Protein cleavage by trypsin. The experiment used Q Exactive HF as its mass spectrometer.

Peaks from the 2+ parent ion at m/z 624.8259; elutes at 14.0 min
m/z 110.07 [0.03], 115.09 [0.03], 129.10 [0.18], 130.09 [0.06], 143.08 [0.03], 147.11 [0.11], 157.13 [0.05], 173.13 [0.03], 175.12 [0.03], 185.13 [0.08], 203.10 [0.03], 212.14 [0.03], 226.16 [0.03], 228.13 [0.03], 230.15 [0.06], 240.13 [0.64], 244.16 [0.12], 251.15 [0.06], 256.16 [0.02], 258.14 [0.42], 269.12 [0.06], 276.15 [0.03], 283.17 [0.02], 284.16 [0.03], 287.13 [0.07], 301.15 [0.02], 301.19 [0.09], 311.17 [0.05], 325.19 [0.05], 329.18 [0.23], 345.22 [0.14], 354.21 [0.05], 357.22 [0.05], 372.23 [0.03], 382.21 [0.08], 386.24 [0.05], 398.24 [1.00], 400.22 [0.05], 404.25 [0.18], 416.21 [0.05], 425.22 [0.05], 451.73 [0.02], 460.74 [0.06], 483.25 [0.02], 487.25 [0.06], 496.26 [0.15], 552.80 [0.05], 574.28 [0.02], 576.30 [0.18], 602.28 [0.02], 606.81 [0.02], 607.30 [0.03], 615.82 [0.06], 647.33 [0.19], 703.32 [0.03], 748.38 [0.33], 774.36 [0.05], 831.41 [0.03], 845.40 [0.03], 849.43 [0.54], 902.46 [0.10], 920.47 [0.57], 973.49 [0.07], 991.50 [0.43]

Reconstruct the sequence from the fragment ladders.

The uncharged mass of the precursor at m/z 624.8259 (2+) is 1247.637 Da.

From a start of water plus a proton (19.018), the y ions read from the C-terminal end:
y1 147.11: +128.09 = K
y2 276.15: +129.04 = E
y3 404.25: +128.10 = K
y5 576.30: +172.05 = a gap consistent with D + G
y6 647.33: +71.03 = A
y7 748.38: +101.05 = T
y8 849.43: +101.05 = T
y9 920.47: +71.04 = A
y10 991.50: +71.03 = A
The whole peptide (MH+) lies 257.14 above the last y ion, matching a gap consistent with E + K, or R + T

b series read N-terminus first; origin at a proton (1.007):
b ion 258.14: +257.13 = a gap consistent with A + W, or E + K, or R + T
b ion 329.18: +71.04 = A
b ion 400.22: +71.04 = A
b ion 845.40: +445.18 = a gap of unknown composition
b ion 973.49: +128.09 = K
Interval from the last b ion to the full peptide (MH+ less H2O): 257.14 = a gap consistent with E + K, or R + T

These singly charged ions give only part of the sequence: <257.13>AATTA<172.05>KEK.

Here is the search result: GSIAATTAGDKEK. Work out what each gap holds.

GSI weighs 257.138, for the gap of 257.13.
GD weighs 172.048, for the gap of 172.05.
The peptide's calculated mass is 1247.636 Da.

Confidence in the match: 99%
Ions assigned:
b3-H2O: 240.13
y9: 920.47
y8: 849.43
y10: 991.50
b3: 258.14
y7: 748.38
b4: 329.18
y6: 647.33
y5: 576.30
y1-H2O: 129.10
y3: 404.25
y10++: 496.26
y1: 147.11
y9-H2O: 902.46
a4: 301.19
b5-H2O: 382.21
int(IA): 185.13
b11: 973.49
b11++: 487.25
y1-NH3: 130.09
precursor-H2O++: 615.82
a3: 230.15
y9++: 460.74
b4-H2O: 311.17
y8++: 425.22
y11++: 552.80
y8-H2O++: 416.21
y3-H2O: 386.24
int(IA-CO): 157.13
b5: 400.22
y8-H2O: 831.41
int(TT): 203.10
int(AA): 143.08
int(AA-CO): 115.09
b10: 845.40
a5: 372.23
y2: 276.15
b6-H2O: 483.25
y9-H2O++: 451.73
int(GDK): 301.15
int(IAA): 256.16